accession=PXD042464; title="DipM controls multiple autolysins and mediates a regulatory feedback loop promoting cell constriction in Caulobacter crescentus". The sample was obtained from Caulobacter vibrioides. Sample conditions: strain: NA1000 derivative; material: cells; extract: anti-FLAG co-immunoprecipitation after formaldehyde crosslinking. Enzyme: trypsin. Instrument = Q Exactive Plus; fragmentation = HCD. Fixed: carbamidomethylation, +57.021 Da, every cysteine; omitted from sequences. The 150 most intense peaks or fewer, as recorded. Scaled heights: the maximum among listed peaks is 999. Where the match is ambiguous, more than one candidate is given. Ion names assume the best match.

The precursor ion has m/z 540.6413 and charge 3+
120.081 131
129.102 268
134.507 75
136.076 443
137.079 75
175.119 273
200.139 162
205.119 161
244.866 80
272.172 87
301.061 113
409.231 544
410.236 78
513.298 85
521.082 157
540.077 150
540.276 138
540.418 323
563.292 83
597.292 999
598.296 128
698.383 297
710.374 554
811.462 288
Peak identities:
- 175.119: y1
- 205.119: y3²⁺
- 409.231: y3
- 410.236: y3 13C
- 597.292: y5
- 598.296: y5 13C
- 698.383: b8
- 710.374: y6
- 811.462: b9
ID: GGALGVKDIVLGMPHR
Confidence in the match: 90%
Modifications: none; Molecular formula: C71H122N22O19S; Calculated monoisotopic mass: 1618.8977 Da; Organism: Caulobacter vibrioides; Residues whose order the peaks leave open: G1-D8, G12-M13, P14-H15